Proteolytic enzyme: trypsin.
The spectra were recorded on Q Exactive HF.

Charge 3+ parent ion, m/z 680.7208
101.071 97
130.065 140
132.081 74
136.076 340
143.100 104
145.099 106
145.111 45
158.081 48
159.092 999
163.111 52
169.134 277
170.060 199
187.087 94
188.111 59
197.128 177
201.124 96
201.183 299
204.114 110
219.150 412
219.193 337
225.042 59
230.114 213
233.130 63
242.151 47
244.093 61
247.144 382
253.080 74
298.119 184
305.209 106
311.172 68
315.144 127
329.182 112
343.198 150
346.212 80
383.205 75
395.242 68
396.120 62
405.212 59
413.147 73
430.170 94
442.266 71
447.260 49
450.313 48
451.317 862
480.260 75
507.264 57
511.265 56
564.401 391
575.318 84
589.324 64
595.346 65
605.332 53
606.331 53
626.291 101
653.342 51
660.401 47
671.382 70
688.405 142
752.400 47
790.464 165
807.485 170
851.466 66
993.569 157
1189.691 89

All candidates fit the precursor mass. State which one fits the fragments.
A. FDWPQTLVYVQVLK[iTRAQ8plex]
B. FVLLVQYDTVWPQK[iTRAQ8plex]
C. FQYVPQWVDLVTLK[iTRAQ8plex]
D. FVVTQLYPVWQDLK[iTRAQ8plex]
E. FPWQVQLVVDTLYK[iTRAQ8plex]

D, which is FVVTQLYPVWQDLK[iTRAQ8plex]. Compare the matched b and y ions: 2 for A, 3 for B, 2 for C, 12 for D and 1 for E.

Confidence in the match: confident, 99%
Assignments: 159.09: immonium W; 451.32: y1; 219.15: a2; 564.40: y2; 247.14: b2; 136.08: immonium Y; 169.13: int(PV-28); 230.11: int(TQ); 197.13: int(PV); 807.49: y4; 790.46: y4-17; 993.57: y5; 343.20: int(TQL); 688.41: b6; 315.14: int(WQ); 329.18: int(VTQ); 626.29: int(PVWQD); 101.07: immonium Q; 201.12: int(VT); 430.17: int(WQD); 1189.69: y7; 575.32: b5; 346.21: b3; 383.21: int(PVW); 442.27: int(VTQL); 671.38: b6-17; 311.17: int(VTQ-18); 395.24: y4-18^2; 851.47: b7; 595.35: y7^2; 244.09: int(QD); 405.21: int(QLY); 511.27: int(PVWQ); 447.26: b4; 242.15: int(QL)